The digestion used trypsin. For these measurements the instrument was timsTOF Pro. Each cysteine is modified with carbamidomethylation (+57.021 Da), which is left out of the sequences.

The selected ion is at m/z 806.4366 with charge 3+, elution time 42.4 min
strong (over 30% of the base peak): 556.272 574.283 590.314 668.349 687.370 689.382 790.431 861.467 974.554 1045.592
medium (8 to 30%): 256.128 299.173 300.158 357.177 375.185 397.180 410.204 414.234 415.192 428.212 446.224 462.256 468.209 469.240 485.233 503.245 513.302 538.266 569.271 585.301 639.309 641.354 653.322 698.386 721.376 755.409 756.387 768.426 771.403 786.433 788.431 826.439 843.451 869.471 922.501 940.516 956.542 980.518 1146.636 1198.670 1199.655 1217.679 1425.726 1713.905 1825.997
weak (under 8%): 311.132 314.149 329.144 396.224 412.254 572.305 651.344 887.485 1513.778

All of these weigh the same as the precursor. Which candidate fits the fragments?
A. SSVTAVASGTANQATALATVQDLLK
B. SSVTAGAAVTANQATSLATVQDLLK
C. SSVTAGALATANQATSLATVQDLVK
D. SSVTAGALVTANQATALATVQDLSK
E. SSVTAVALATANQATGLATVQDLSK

D, peptide SSVTAGALVTANQATALATVQDLSK.

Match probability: 99%
Marked peaks: {"y4": 462.256, "y5": 590.314, "y6": 689.382, "y7": 790.431, "y8": 861.467, "y9": 974.554, "y10": 1045.592, "y11": 1146.636, "y12": 1217.679, "y18^2": 922.501, "b4": 375.185, "b5": 446.224, "b6": 503.245, "b7": 574.283, "b8": 687.370, "b9": 786.433, "b10": 887.485, "y5-18": 572.305, "y8-18": 843.451, "y9-18": 956.542, "y12-18": 1199.655, "y15-17": 1513.778, "y17-17": 1713.905, "y18-18": 1825.997, "b3-18": 256.128, "b4-18": 357.177, "b5-18": 428.212, "b6-18": 485.233, "b7-18": 556.272, "b9-18": 768.426, "b10-18": 869.471, "b11-18": 940.516, "b16-18": 1425.726, "internal TANQ": 415.192}